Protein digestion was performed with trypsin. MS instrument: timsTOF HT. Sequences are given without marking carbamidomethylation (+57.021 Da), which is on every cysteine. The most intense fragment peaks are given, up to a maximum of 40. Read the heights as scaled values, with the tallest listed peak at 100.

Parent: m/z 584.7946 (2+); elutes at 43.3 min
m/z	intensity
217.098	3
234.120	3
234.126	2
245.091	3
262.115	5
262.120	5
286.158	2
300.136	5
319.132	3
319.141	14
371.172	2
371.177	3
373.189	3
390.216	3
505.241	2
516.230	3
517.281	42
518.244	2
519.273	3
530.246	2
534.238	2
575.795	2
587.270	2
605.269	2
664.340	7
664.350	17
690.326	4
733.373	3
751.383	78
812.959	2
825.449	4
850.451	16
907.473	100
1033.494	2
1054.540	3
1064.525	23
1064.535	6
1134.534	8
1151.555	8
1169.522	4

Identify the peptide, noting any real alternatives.
NFGVSFPMAAK 0.99

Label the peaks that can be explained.
907.47  y(9)+
751.38  y(7)+
517.28  y(5)+
664.35  y(6)+
850.45  y(8)+
319.14  b(3)+
262.12  b(2)+
300.14  internal PMA
245.09  b(2)-NH3+
1054.54  y(10)+
733.37  y(7)-H2O+
371.18  internal PMAA
234.13  a(2)+
575.80  precursor-H2O++
505.24  b(5)+

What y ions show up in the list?
y5, y6, y7, y8, y9 and y10.

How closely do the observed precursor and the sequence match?
Theoretical m/z 584.7946; mass error 0.0 ppm.

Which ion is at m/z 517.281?
The signal at m/z 517.281 corresponds to y(5)+, namely the last 5 residues (PMAAK), charge 1+.